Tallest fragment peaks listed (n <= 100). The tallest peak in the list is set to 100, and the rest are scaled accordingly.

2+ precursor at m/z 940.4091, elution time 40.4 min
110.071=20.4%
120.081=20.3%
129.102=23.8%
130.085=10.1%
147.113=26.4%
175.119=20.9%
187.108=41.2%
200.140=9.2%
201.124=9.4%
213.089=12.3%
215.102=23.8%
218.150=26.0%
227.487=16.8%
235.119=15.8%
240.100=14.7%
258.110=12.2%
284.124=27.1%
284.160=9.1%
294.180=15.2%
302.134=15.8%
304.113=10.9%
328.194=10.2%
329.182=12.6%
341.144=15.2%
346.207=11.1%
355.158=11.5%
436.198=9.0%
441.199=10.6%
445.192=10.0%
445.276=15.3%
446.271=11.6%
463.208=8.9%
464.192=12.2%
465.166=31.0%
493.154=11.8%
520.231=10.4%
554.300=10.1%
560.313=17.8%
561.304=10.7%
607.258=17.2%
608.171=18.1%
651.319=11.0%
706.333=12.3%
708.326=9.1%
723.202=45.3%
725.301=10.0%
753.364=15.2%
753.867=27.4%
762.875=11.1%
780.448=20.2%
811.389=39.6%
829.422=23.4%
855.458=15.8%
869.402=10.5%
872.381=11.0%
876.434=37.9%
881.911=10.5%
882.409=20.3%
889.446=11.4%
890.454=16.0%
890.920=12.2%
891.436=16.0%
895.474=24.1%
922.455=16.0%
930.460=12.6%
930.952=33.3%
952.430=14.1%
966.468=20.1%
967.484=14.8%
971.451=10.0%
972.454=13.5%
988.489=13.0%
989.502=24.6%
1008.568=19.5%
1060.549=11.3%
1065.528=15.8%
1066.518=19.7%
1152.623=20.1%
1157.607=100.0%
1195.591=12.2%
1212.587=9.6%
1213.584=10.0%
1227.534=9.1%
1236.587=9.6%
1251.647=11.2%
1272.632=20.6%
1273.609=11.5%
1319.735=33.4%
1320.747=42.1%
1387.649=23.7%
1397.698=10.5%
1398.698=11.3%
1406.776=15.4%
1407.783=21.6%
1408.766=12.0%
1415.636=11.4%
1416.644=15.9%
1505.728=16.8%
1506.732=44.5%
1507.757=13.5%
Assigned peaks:
y1: 175.119
y3: 463.208
y4: 520.231
y5: 607.258
y6: 706.333
y8: 876.434
y9: 989.502
y10: 1060.549
y11: 1157.607
y12: 1272.632
y13: 1387.649
y14^2: 762.875
y15^2: 811.389
b4: 493.154
b5: 608.171
b6: 723.202
y14-H2O: 1506.732
y14-H2O^2: 753.867
int(DPA): 284.124
imm. H: 110.071
Putative peptide: C(+39.99)DPHDDPALGLVSGQC(+57.02)R, 0.75; or another sequence or form, 0.25
Neutral mass: 1878.804 Da

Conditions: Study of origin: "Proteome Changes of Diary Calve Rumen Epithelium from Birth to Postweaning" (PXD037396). Biological source: Bos taurus. The sample: strain: Holstein; material: rumen epithelium. Peptides were produced with trypsin as the protease. Instrument: Q Exactive HF; fragmentation: HCD.